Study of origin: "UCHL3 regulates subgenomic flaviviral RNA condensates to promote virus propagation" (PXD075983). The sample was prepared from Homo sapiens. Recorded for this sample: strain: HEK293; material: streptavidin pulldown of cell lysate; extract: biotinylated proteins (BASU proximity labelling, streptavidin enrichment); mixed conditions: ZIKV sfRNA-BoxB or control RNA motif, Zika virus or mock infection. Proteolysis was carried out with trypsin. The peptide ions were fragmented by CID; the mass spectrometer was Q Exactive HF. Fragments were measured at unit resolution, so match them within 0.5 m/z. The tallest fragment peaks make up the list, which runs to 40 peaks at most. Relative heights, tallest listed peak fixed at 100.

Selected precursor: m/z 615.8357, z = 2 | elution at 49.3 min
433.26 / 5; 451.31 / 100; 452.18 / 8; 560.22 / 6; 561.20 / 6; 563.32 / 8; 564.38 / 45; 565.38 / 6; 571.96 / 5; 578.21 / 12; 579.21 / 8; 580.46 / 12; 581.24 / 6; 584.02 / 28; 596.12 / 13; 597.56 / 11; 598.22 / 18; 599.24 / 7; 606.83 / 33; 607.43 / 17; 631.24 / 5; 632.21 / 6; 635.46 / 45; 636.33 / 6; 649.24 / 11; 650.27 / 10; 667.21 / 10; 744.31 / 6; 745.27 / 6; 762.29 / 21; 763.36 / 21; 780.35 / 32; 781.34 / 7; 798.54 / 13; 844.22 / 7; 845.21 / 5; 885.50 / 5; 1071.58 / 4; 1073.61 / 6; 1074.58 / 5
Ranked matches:
* GSSNSYAIK[TMTpro] (99%)
PTMs: a TMTpro tag on K9
Monoisotopic mass: 1229.6577 Da
Error: -0.7 ppm
Matched intensity: 63%
Cleavages seen: 5 of 8
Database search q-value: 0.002
Protein match: Small ribosomal subunit protein uS7 (RPS5, P46782)
Residues: 183-191
Species: Homo sapiens
Measured neutral mass: 1229.657 Da
Order not fixed by the main ion series: G1-N4
Explained peaks: y1 (451.31); y1 M+1 (452.18); y2 (564.38); y2 M+1 (565.38); b6-H2O (578.21); b6 (596.12); precursor-H2O++ (606.83); y3 (635.46); y3 M+1 (636.33); b7-H2O (649.24); b7 (667.21); b8-H2O (762.29); b8 (780.35); b8 M+1 (781.34); y4 (798.54); y5 (885.50)